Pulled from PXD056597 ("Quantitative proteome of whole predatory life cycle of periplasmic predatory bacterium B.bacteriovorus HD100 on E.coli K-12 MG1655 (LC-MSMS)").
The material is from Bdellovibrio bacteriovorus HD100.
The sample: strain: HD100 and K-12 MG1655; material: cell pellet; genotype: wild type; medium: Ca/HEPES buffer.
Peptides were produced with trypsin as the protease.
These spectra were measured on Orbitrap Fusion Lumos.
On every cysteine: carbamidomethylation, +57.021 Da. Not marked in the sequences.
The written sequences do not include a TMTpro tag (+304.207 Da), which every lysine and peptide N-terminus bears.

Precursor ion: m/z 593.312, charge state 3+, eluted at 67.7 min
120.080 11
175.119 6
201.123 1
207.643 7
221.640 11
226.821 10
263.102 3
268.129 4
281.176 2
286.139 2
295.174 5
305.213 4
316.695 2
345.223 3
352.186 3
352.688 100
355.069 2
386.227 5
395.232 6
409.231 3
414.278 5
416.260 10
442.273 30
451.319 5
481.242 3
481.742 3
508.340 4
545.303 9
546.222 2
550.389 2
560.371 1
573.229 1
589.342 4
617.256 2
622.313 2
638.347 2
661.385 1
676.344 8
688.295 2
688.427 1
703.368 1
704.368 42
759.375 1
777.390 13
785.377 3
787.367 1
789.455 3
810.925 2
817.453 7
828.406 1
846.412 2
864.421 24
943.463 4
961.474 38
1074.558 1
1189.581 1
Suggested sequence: HFDIPSTMEAAVR (very high)
PTMs: only the fixed ones; Formula: C72[13C]7H125N19[15N]2O23S; Theoretical neutral mass: 1776.9153 Da; Intensity explained: 84%; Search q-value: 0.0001; Protein match: Orotidine 5'-phosphate decarboxylase (pyrF, Q6MIZ8); Species: Bdellovibrio bacteriovorus; Precursor neutral mass: 1776.914 Da; Residues whose order the peaks leave open: A11-V12
Matched peaks:
F immonium: 120.080
y1: 175.119
b1++: 221.640
int FD: 263.102
int PST-H2O: 268.129
int PST: 286.139
b2++: 295.174
intact tag: 305.213
y3: 345.223
b3++: 352.688
b4++: 409.231
a1: 414.278
y4: 416.260
b1: 442.273
y9++: 481.242
y9++ M+1: 481.742
y5: 545.303
int PSTME: 546.222
b2: 589.342
int PSTMEA: 617.256
y6: 676.344
b3: 704.368
y7-H2O: 759.375
y7: 777.390
a4: 789.455
b4: 817.453
y8-H2O: 846.412
y8: 864.421
y9-H2O: 943.463
y9: 961.474
y10: 1074.558
y11: 1189.581